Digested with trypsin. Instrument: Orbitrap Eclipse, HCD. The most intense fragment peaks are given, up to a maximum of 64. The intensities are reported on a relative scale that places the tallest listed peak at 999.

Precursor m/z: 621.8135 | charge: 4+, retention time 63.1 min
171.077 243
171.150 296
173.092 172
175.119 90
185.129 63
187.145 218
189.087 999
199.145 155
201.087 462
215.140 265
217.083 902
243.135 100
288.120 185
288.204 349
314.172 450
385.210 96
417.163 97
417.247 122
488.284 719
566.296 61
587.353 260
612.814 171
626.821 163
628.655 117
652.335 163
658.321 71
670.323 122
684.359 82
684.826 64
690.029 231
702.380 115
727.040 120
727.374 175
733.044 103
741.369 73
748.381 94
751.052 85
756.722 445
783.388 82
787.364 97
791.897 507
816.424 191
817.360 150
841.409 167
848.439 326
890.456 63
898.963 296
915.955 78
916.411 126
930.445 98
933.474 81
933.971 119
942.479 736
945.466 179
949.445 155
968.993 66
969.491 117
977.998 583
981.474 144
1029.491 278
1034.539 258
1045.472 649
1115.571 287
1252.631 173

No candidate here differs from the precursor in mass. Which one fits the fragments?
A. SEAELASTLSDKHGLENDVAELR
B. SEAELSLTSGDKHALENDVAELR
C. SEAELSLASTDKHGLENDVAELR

(A)
In terms of matched b and y ions, the counts are 27 for A, 18 for B and 22 for C.

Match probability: 99%
Fragment ions: int EA-CO 173.092; y1 175.119; int LA 185.129; int TL-CO 187.145; a2 189.087; int EA 201.087; int TL 215.140; b2 217.083; int EL 243.135; b3 288.120; y2 288.204; int AEL 314.172; int AELA 385.210; b4 417.163; y3 417.247; y4 488.284; y5 587.353; y11²⁺ 626.821; y17³⁺ 628.655; y18³⁺ 652.335; y19³⁺ 690.029; y6 702.380; y20³⁺ 733.044; y13²⁺ 748.381; y21³⁺ 756.722; y14-NH3²⁺ 783.388; y14²⁺ 791.897; y7 816.424; y15²⁺ 848.439; y16-NH3²⁺ 890.456; y16²⁺ 898.963; y17-H2O²⁺ 933.474; y17-NH3²⁺ 933.971; y17²⁺ 942.479; y8 945.466; b18²⁺ 949.445; y18-H2O²⁺ 968.993; y18-NH3²⁺ 969.491; y18²⁺ 977.998; y19²⁺ 1034.539; y10 1115.571; y11 1252.631